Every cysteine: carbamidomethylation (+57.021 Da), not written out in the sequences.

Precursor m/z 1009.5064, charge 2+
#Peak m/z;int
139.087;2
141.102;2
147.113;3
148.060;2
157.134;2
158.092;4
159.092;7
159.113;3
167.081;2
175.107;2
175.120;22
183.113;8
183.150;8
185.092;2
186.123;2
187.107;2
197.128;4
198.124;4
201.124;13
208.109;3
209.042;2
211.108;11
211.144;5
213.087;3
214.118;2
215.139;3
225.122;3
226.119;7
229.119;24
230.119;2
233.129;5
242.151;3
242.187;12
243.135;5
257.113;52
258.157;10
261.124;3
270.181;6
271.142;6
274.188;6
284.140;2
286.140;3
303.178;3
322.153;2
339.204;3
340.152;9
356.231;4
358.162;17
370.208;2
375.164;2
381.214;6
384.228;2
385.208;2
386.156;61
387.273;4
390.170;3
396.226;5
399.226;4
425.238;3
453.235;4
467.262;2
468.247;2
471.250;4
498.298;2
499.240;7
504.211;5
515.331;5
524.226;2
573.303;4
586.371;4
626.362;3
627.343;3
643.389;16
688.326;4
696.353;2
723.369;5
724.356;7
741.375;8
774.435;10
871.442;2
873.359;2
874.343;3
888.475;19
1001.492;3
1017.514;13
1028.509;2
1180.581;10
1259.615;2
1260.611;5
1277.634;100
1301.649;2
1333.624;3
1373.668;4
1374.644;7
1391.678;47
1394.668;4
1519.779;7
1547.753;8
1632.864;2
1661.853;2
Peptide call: EVELK[+27.9949]NPYENMGAQLVR (prob. 0.85); alternatively something unlisted (prob. 0.15)
Calculated monoisotopic mass: 2016.9939 Da | Precursor error: +2.2 ppm | Share of listed intensity explained: 63% | From protein: Chaperonin GroEL (groEL, A0A0K2G9S5) | Residues: 58-74 | Taxon: Nitrospira moscoviensis | Neutral mass: 2016.998 Da | Order not shown by the fragments: E1-V2
Annotated peaks: {"175.120": "y1 +R", "274.188": "y2 +V", "387.273": "y3 +L", "515.331": "y4 +Q", "586.371": "y5 +A", "643.389": "y6 +G", "774.435": "y7 +M", "888.475": "y8 +N", "1017.514": "y9 +E", "1180.581": "y10 +Y", "1277.634": "y11 +P", "1391.678": "y12 +N", "696.353": "y12^2", "1547.753": "y13 +K[+27.9949]", "229.119": "b2 +EV", "358.162": "b3 +E", "471.250": "b4 +L", "627.343": "b5 +K[+27.9949]", "741.375": "b6 +N", "1001.492": "b8 +PY", "158.092": "y1-NH3", "498.298": "y4-NH3", "626.362": "y6-NH3", "871.442": "y8-NH3", "1259.615": "y11-H2O", "1260.611": "y11-NH3", "1373.668": "y12-H2O", "1374.644": "y12-NH3", "211.108": "b2-H2O", "340.152": "b3-H2O", "453.235": "b4-H2O", "723.369": "b6-H2O", "724.356": "b6-NH3", "201.124": "a2", "215.139": "int EL-CO", "225.122": "int EL-H2O", "233.129": "int PY-CO", "242.151": "int QL", "242.187": "int LK[+27.9949]-CO", "243.135": "int EL", "261.124": "int PY", "270.181": "int LK[+27.9949]", "271.142": "int K[+27.9949]N", "370.208": "int GAQL", "381.214": "int ELK[+27.9949]-H2O", "384.228": "int LK[+27.9949]N", "390.170": "int PYE", "399.226": "int ELK[+27.9949]", "504.211": "int NPYE"}

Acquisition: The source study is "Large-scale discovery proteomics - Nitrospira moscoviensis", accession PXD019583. Sample: Nitrospira moscoviensis. Recorded for this sample: strain: M-1; genome: NZ_CP011801.1; material: cells; medium: NOB mineral salts medium with nitrite; setting: membrane bioreactor, steady state; extract: membrane protein fraction (DDM solubilised). The enzyme used for digestion was trypsin. The peptides were measured on Q Exactive.